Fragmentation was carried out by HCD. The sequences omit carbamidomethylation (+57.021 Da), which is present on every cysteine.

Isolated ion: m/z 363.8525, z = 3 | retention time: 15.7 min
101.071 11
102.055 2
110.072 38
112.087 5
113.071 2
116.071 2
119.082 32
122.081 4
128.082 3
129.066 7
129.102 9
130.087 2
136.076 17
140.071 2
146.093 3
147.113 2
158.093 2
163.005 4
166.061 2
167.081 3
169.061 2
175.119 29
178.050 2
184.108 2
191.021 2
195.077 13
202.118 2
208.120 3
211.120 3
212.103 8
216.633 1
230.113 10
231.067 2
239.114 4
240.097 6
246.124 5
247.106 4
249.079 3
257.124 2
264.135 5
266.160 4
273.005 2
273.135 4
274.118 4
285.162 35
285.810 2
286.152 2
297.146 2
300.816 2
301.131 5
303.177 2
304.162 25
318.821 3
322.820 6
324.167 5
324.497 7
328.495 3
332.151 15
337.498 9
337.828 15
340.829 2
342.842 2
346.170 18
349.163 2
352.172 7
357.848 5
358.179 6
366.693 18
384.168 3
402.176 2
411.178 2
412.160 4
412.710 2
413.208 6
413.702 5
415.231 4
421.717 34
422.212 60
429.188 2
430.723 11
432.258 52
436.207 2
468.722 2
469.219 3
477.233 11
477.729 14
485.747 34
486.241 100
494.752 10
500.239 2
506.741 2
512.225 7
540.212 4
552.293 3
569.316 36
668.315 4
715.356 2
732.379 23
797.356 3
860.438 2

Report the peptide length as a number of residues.
8 residues.

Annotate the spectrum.
Q immonium	101.071
E immonium	102.055
H immonium	110.072
R-NH3 immonium	112.087
Y immonium	136.076
y1-NH3	158.093
y1	175.119
a2	202.118
y3-NH3^2	208.120
b2-H2O	212.103
y3^2	216.633
b2	230.113
int QQ	257.124
int HK	266.160
int YH-CO	273.135
y4^2	285.162
y2-H2O	286.152
int YH	301.131
y2	304.162
prec-H2O^3	357.848
prec-H2O^3+i	358.179
y5^2	366.693
y3-NH3	415.231
y6-H2O^2	421.717
y6-NH3^2	422.212
int QYH	429.188
y6^2	430.723
y3	432.258
y7-H2O^2	485.747
y7-NH3^2	486.241
y7^2	494.752
y4-NH3	552.293
y4	569.316
y5-NH3	715.356
y5	732.379
y6	860.438

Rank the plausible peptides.
TQQYHKER - almost certain, 99%